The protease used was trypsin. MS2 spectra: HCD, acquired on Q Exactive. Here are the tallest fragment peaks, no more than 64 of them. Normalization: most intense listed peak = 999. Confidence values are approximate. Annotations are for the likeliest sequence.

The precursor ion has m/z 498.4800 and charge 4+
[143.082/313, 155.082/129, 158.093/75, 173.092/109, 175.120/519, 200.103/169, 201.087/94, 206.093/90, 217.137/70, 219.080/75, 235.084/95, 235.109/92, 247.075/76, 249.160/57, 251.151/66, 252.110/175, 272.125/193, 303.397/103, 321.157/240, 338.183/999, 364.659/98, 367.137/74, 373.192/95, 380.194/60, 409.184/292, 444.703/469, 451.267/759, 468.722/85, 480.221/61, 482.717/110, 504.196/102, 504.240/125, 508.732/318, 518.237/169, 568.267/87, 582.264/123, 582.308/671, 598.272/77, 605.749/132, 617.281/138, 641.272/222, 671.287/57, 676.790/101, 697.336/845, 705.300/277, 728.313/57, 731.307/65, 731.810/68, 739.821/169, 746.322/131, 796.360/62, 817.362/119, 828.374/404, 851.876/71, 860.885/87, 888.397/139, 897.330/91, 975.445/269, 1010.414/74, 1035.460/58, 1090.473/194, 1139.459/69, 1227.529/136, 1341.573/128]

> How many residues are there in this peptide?
17 amino acid residues.

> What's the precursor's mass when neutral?
Mass (neutral) 1989.891 Da, computed as (m/z − 1.00728) × 4.

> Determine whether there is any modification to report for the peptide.
No, there is none to report.

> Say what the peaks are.
175.12 y1 | 338.18 y2 | 451.27 y3 | 582.31 y4 | 697.34 y5 | 828.37 y6 | 975.45 y7 | 1090.47 y8 | 1227.53 y9 | 1341.57 y10 | 671.29 y10^2+ | 739.82 y11^2+ | 796.36 y12^2+ | 860.89 y13^2+ | 200.10 b3 | 508.73 b10^2+ | 582.26 b11^2+ | 705.30 b13^2+ | 158.09 y1-NH3 | 321.16 y2-NH3 | 731.31 y11-NH3^2+ | 851.88 y13-H2O^2+ | 143.08 int AA | 173.09 int AE-CO | 201.09 int AE | 219.08 int MD-CO | 247.08 int MD | 251.15 int LH | 252.11 int HN | 272.13 int AAE | 367.14 int NHD | 380.19 int ELH | 504.20 int HNHD | 731.81 y11-NH3^2+ M+1

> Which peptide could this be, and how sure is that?
GAAAELHNHDFMDMIYR
Certainty: 99%

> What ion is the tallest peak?
Peak at m/z 338.183, assigned y2: the last 2 residues (YR), charge 1+.

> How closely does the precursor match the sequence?
Calc. m/z 498.4779, error +4.2 ppm.